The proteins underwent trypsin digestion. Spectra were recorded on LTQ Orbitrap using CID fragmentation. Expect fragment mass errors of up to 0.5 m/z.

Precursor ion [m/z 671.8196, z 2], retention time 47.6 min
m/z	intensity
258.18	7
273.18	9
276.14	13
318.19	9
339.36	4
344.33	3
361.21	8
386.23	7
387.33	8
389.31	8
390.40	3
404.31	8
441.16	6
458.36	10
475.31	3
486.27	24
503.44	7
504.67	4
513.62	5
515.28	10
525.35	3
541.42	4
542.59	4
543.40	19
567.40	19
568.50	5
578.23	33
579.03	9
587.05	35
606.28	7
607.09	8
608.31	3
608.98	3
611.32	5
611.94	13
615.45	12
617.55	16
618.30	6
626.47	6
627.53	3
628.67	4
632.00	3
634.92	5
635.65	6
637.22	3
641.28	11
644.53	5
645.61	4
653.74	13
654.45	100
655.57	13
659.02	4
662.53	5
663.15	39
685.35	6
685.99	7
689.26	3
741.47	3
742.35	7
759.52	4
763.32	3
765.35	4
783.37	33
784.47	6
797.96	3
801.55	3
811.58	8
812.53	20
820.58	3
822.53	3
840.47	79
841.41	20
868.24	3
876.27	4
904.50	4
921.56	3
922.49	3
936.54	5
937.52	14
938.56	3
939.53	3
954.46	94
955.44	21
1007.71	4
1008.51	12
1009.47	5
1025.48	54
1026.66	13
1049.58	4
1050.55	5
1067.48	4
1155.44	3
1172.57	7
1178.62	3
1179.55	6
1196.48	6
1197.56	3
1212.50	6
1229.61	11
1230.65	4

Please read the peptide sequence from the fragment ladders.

The neutral mass of the precursor (m/z 671.8196, 2+) is 1341.625 Da.

Starting from water plus a proton (19.018), the y series reads from the C-terminus:
y2 276.14: +257.12 = a gap (could be A + W, or C(+57.02) + P, or E + K/Q, or R + T, in either order)
y3 404.31: +128.17 = K/Q
y4 567.40: +163.09 = Y
y5 654.45: +87.05 = S
y6 783.37: +128.92 = E
y7 840.47: +57.10 = G
y8 954.46: +113.99 = N
y9 1025.48: +71.02 = A
y10 1172.57: +147.09 = F
y11 1229.61: +57.04 = G
Final y -> MH+: 113.02 = L/I

Start at 1.007 (a proton) and follow the b series from the N-terminus:
b? 318.19: +317.18 = a gap (could be M + W, in either order)
b? 389.31: +71.12 = A
b? 503.44: +114.13 = N
b? 1067.48: +564.04 = residues left unassigned
b? 1196.48: +129.00 = E
Interval from the last b ion to the full peptide (MH+ less H2O): 128.14 = K/Q

The matched peptide reads IGFANGESYQEK and has a calculated mass of 1341.620 Da. Note that the steps do not separate L from I or K from Q.

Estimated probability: 99%
Fragment ions:
ion	m/z
y2-H2O	258.18
y2	276.14
b3	318.19
a4	361.21
y3-H2O	386.23
y3-NH3	387.33
b4	389.31
b4 isotope	390.40
y3	404.31
a5	475.31
b5-NH3	486.27
b5	503.44
b6-NH3	543.40
y4	567.40
y4 isotope	568.50
y10^2	587.05
y11^2	615.45
y5	654.45
y5 isotope	655.57
p-H2O^2	663.15
y6-H2O	765.35
y6	783.37
y6 isotope	784.47
y7	840.47
y7 isotope	841.41
b9-NH3	922.49
y8-H2O	936.54
y8-NH3	937.52
y8-NH3 isotope	938.56
y8	954.46
y8 isotope	955.44
y9-NH3	1008.51
y9-NH3 isotope	1009.47
y9	1025.48
y9 isotope	1026.66
b10-H2O	1049.58
b10-NH3	1050.55
b10	1067.48
y10	1172.57
b11-H2O	1178.62
b11-NH3	1179.55
b11	1196.48
b11 isotope	1197.56
y11	1229.61
y11 isotope	1230.65